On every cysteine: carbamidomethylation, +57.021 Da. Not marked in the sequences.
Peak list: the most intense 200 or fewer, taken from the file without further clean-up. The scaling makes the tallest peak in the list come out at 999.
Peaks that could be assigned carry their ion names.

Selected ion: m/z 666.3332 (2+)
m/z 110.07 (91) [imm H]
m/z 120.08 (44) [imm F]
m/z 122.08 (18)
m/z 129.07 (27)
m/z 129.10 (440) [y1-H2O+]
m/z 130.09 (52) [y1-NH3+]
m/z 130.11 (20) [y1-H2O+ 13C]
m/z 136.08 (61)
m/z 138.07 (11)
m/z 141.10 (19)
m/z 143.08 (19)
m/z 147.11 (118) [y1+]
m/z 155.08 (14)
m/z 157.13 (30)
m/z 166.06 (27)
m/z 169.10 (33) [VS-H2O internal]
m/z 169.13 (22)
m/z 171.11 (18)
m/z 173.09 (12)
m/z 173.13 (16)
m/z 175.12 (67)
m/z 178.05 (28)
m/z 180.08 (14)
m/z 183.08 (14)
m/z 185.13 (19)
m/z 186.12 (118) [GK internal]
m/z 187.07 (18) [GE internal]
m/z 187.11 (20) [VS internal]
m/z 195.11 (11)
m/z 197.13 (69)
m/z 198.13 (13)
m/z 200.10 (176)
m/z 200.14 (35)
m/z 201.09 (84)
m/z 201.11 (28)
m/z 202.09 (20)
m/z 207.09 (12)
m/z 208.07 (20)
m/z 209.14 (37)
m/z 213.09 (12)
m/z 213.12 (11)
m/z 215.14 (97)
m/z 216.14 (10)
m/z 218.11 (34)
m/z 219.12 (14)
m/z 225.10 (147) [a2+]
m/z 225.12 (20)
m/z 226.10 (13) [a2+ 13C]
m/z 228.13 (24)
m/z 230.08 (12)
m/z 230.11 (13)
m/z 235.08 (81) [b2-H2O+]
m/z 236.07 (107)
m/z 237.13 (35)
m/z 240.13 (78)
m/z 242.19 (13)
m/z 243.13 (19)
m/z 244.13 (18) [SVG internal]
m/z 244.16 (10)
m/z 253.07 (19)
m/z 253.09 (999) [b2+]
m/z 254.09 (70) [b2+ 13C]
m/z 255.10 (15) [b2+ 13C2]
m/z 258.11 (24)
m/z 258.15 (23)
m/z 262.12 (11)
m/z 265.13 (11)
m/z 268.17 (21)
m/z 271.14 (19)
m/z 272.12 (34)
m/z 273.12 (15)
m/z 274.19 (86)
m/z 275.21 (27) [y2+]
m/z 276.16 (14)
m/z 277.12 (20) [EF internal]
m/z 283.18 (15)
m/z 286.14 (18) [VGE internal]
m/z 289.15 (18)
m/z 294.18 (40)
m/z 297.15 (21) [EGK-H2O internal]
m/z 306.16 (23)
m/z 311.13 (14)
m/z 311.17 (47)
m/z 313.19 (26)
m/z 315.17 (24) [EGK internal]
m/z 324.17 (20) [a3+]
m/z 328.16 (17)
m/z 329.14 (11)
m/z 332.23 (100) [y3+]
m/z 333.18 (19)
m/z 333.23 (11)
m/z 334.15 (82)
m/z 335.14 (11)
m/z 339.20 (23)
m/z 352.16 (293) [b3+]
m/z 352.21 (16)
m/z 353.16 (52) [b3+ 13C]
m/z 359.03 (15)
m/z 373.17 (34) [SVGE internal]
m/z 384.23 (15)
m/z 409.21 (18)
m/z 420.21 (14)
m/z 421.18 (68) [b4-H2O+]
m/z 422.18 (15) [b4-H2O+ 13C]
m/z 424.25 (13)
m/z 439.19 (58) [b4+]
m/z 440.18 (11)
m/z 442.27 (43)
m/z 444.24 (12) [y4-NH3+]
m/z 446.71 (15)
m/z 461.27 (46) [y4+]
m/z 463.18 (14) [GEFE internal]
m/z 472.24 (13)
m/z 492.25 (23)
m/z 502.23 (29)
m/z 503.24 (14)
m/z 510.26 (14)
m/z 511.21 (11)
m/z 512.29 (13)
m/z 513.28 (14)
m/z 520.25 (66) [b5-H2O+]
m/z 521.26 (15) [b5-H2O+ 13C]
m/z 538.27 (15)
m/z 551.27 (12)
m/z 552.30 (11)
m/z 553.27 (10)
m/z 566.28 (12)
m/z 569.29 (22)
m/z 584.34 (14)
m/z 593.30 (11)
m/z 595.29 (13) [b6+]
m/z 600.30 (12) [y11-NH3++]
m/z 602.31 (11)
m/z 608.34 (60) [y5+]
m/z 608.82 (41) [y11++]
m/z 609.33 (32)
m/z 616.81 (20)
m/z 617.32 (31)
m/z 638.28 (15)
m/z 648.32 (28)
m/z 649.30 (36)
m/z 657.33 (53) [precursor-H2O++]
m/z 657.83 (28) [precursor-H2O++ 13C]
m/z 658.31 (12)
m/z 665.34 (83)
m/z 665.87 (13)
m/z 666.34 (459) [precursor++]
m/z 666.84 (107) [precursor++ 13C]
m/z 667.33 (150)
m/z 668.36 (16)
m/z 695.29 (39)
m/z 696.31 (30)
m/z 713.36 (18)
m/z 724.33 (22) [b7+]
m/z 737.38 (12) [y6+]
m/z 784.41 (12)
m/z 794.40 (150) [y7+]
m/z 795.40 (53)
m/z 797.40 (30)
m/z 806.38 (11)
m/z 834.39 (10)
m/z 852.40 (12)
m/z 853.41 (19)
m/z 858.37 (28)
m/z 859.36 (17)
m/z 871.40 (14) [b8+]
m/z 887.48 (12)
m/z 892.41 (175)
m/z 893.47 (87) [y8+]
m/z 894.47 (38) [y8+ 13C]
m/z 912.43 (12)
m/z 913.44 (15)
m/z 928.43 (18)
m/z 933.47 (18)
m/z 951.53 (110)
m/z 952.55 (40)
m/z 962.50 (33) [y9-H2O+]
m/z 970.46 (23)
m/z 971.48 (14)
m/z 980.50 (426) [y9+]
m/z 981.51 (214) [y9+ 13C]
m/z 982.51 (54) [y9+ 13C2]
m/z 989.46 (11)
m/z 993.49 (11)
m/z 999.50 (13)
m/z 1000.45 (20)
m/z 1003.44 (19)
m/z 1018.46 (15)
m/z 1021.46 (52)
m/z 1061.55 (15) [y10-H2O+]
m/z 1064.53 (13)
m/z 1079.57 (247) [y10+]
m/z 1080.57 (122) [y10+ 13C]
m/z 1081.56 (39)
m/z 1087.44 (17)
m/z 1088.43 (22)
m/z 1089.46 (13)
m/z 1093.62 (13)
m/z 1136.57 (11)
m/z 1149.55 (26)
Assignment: DHVSVGEFEGKK
Probability correct: 0.99
Mods: none
Molecular formula: C58H90N16O20
Error: +0.1 ppm
Explained intensity: 58%
Cleavages seen: 11 of 11
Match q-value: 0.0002

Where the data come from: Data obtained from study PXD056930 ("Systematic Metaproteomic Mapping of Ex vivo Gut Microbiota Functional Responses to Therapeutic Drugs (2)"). Recorded for this sample: organism: human gut metagenome; material: feces (ex vivo cultured gut microbiota). For digestion, trypsin was used. Which instrument and fragmentation? Orbitrap Exploris 480 and HCD.